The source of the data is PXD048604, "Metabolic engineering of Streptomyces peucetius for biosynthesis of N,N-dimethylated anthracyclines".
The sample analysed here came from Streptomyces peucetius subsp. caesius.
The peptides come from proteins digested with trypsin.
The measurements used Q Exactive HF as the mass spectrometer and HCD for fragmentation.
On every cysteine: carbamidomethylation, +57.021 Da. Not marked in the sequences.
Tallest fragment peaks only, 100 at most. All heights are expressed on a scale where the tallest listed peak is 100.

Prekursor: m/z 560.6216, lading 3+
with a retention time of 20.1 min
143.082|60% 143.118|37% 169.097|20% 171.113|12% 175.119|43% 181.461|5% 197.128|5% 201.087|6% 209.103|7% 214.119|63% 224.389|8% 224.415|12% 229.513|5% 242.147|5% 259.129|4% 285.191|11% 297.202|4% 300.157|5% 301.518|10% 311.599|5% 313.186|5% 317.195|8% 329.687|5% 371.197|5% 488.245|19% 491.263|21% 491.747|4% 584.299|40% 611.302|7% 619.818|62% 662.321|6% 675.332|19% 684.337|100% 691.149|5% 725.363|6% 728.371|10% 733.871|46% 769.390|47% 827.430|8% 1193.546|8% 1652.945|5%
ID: AAAVEAGEHVTRPSER - high
Theoretical neutral mass: 1678.8387 Da; Matched intensity: 82%; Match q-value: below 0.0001; Protein match: uroporphyrinogen-III C-methyltransferase (OGH68_20800, A0ABY6I9I9); Position in protein: 529-544; Measured neutral mass: 1678.843 Da; Stretches of unproven order: G7-E8, H9-R12, P13-E15
Peak annotations: 143.08 is b2, 143.12 is AV-CO internal, 171.11 is AV internal, 175.12 is y1, 201.09 is EA internal, 214.12 is b3, 285.19 is a4, 300.16 is AVE internal, 313.19 is b4, 488.25 is y4, 491.26 is y8^2+, 584.30 is y10^2+, 611.30 is y11-NH3^2+, 619.82 is y11^2+, 675.33 is y12-H2O^2+, 684.34 is y12^2+, 725.36 is y13-NH3^2+, 728.37 is y6-NH3, 733.87 is y13^2+, 769.39 is y14^2+, 827.43 is y7-NH3